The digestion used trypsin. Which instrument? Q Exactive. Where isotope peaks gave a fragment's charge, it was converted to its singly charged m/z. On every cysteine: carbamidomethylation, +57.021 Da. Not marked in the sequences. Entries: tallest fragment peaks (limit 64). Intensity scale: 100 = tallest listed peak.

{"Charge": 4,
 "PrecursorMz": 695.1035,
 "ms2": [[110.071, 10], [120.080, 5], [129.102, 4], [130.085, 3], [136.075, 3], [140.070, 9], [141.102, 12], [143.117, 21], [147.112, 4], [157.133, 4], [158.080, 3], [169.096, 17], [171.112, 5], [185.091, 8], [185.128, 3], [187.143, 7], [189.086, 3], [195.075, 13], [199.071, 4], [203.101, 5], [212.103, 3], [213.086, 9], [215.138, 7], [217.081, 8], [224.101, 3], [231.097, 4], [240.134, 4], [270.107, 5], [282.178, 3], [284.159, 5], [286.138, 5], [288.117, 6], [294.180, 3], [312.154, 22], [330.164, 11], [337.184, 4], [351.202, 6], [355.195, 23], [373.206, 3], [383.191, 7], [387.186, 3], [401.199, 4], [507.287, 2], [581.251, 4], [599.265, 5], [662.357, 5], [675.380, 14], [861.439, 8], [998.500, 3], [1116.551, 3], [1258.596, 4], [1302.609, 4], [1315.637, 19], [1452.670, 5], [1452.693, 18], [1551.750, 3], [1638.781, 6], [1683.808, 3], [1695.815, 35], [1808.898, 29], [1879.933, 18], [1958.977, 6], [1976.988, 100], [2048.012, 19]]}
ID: ETGIDTLAPALGSVHGPYHGEPNLGFK, probability 99%
Mods: none
Mass error: +1.0 ppm
Precursor neutral mass: 2776.385 Da
Termini: one end was not made by the enzyme
Order not fixed by the main ion series: E1-T2, D5-L7, G16-Y18, G20-E21, P22-L24
Ion assignments: 1976.988 = y19, 1695.815 = y16, 1808.898 = y17, 312.154 = internal IDT-18, 143.117 = internal GI-28, 1315.637 = y12, 2048.012 = y20, 1452.693 = y13, 1879.933 = y18, 169.096 = internal AP, 675.380 = y6, 141.102 = internal AP-28, 330.164 = internal IDT, 110.071 = imm(H), 213.086 = b2-18, 217.081 = internal DT, 861.439 = y8, 215.138 = internal TL, 383.191 = b4-18, 187.143 = internal TL-28, 1958.977 = y19-18, 351.202 = y3, 288.117 = b3, 1638.781 = y15, 599.265 = b6-18, 203.101 = a2, 270.107 = b3-18, 120.080 = imm(F), 171.112 = internal GI, 286.138 = internal GID, 147.112 = y1, 129.102 = y1-18, 231.097 = b2, 240.134 = internal APA, 401.199 = b4, 157.133 = internal LA-28, 199.071 = internal DT-18, 373.206 = a4, 998.500 = y9, 282.178 = internal LAP, 130.085 = y1-17, 136.075 = imm(Y), 189.086 = internal DT-28, 185.128 = internal LA, 387.186 = internal TGID, 294.180 = y2, 1551.750 = y14, 212.103 = internal PN